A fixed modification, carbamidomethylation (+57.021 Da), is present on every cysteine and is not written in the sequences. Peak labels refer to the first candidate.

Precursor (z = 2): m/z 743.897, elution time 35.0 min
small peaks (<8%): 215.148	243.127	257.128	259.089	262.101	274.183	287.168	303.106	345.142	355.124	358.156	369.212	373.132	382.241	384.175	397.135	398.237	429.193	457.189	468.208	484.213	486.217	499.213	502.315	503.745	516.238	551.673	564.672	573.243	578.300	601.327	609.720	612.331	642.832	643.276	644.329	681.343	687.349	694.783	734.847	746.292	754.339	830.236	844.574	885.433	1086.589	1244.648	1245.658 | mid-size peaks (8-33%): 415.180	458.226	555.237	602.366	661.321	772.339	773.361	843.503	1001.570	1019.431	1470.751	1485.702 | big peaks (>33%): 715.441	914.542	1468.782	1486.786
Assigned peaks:
- b2, 243.127
- y2, 274.183
- b3, 358.156
- EDGA internal, 373.132
- b4, 415.180
- b5-H2O, 468.208
- b5, 486.217
- b6-H2O, 555.237
- b6, 573.243
- y5, 602.366
- y13(2+), 687.349
- y6, 715.441
- b8-H2O, 754.339
- b8, 772.339
- y7, 843.503
- b9, 885.433
- y8, 914.542
- y9, 1001.570
- y12, 1244.648
- y12+i, 1245.658
Top hit: LEDGASAQLTNLVR
Reliability: 99%
Chemical formula: C62H107N19O23; Neutral mass: 1485.779 Da

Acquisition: The sample was obtained from Caulobacter vibrioides NA1000. Experimental condition: strain: NA1000; medium: PYE. Proteolysis was carried out with trypsin. The spectra were recorded on timsTOF Pro.